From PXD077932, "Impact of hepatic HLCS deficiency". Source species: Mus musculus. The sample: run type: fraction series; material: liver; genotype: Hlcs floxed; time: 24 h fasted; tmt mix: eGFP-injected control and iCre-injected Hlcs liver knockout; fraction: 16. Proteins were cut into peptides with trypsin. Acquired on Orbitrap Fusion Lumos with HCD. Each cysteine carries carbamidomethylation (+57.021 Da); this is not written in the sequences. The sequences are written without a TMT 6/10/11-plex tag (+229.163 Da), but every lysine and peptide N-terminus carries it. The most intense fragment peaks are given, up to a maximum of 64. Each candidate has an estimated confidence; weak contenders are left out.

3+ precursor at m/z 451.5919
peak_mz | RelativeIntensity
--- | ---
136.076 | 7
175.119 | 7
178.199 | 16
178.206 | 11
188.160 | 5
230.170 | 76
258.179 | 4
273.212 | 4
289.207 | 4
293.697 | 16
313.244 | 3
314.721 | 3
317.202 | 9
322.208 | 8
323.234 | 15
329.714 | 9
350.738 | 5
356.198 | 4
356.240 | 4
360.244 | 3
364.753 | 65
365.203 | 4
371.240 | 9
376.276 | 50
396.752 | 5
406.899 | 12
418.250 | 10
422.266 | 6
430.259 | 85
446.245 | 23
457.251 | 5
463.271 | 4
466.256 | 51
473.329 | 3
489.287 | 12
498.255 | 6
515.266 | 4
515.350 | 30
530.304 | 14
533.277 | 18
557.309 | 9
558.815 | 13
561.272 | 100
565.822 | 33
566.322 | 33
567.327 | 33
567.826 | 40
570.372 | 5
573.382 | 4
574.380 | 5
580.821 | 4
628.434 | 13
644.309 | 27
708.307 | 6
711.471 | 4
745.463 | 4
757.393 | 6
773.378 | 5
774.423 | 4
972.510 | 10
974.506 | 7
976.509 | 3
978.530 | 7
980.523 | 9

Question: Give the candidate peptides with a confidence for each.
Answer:
  SEDM(+15.99)LRK [0.95]

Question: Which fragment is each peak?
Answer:
- cleaved tag, 230.170
- y2-NH3(2+), 258.179
- a1, 289.207
- y3-NH3(2+), 314.721
- b1, 317.202
- y3(2+), 323.234
- y4-CH4SO(2+), 364.753
- y1, 376.276
- y4(2+), 396.752
- a2, 418.250
- p-CH4SO(3+), 430.259
- b2, 446.245
- y2-NH3, 515.350
- a3, 533.277
- b3, 561.272
- y3-NH3, 628.434
- b4-CH4SO, 644.309
- b4, 708.307
- b5-CH4SO, 757.393

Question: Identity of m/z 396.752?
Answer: The peak at m/z 396.752 is assigned to y4(2+), which represents the last 4 residues (MLRK), charge 2+.

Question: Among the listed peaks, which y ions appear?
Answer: y1, y3 and y4.